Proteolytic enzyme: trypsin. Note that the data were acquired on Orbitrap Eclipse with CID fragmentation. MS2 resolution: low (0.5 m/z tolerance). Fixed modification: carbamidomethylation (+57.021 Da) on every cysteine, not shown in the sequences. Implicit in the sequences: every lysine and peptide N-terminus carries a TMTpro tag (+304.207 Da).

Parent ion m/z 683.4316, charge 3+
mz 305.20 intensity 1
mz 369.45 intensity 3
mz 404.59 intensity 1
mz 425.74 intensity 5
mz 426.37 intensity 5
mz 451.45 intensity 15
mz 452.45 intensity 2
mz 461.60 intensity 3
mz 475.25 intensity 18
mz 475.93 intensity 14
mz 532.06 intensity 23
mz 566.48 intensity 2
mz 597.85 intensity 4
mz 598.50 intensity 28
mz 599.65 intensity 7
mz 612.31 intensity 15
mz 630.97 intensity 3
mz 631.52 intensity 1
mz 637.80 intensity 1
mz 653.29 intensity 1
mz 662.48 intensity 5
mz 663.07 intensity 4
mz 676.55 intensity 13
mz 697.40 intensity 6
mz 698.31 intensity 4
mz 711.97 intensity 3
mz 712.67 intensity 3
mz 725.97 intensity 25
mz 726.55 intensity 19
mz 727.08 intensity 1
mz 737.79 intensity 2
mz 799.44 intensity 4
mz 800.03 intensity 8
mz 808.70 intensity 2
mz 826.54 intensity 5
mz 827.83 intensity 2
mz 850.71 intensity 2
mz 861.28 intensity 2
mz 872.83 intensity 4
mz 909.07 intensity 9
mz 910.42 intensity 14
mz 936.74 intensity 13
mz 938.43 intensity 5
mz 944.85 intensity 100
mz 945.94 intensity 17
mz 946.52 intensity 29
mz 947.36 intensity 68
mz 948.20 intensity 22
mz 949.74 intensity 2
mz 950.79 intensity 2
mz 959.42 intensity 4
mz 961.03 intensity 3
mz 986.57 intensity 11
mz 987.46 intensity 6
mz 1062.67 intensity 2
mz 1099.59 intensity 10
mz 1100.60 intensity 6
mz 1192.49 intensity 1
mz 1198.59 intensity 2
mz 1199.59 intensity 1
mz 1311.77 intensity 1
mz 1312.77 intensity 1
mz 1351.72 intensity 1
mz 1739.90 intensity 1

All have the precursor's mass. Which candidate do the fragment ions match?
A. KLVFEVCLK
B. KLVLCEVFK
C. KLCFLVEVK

Select B (KLVLCEVFK). Series b and y, matched ions: 13 for A, 21 for B and 9 for C.

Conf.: very strong
Peak labels: 369.45 b1(2+), 425.74 b2(2+), 451.45 y1, 452.45 y1 13C, 475.25 b3(2+), 532.06 b4(2+), 598.50 y2, 599.65 y2 13C, 612.31 b5(2+), 676.55 b6(2+), 697.40 y3, 725.97 b7(2+), 799.44 b8(2+), 826.54 y4, 949.74 b3, 986.57 y5, 987.46 y5 13C, 1062.67 b4, 1099.59 y6, 1100.60 y6 13C, 1198.59 y7, 1199.59 y7 13C, 1311.77 y8, 1312.77 y8 13C